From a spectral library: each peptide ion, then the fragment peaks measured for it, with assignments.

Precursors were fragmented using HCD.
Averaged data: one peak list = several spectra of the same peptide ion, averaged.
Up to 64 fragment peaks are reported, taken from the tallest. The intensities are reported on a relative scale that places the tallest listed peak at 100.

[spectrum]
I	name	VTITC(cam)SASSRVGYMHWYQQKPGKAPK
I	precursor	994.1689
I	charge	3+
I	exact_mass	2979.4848
215.139 16 <TI internal>; 226.154 25 <y2-H2O>;
239.149 13; 240.134 7;
244.165 88 <y2>; 283.176 23 <KPG internal>;
296.197 35 <b3-H2O>; 315.202 38 <y3>;
324.146 11 <HW internal>; 336.201 16;
354.213 39 <QKP internal>; 397.242 7 <b4-H2O>;
415.254 12 <b4>; 500.316 7 <y5>;
597.371 100 <y6>; 665.865 20 <y11^2>;
725.467 21 <y7>; 734.383 18;
734.896 12; 811.885 23;
825.885 31 <b15^2>; 836.504 12 <y8-NH3>;
890.098 14; 904.936 13;
907.104 7; 918.929 17 <b16^2>;
927.464 18 <y24^3>; 961.144 19 <y25^3>;
964.560 15 <y9-NH3>; 981.586 14 <y9>;
988.167 11 <p-H2O^3>; 1000.463 13 <b17^2>;
1064.507 15 <b18^2>; 1082.523 7;
1124.575 11 <y19^2>; 1128.538 13 <b19^2>;
1144.648 52 <y10>; 1153.557 7;
1160.094 13 <y20^2>; 1192.560 19 <b20^2>;
1203.605 24 <y21^2>; 1204.587 11;
1212.556 13; 1269.627 11;
1275.622 11; 1283.631 37 <y22^2>;
1287.671 7; 1313.599 11;
1325.642 14 <y23-NH3^2>; 1330.732 32 <y11>;
1333.651 15 <b23^2>; 1334.150 66 <y23^2>;
1354.689 7 <a13>; 1360.182 10 <b24-H2O^2>;
1360.663 32 <b24-NH3^2>; 1369.176 15 <b24^2>;
1382.682 16 <b13>; 1390.695 13 <y24^2>;
1391.200 26 <y24^2 isotope>; 1485.719 19 <a14>;
1513.718 55 <b14>; 1650.782 21 <b15>;
2071.905 14; 2072.948 7
ID confidence: 99%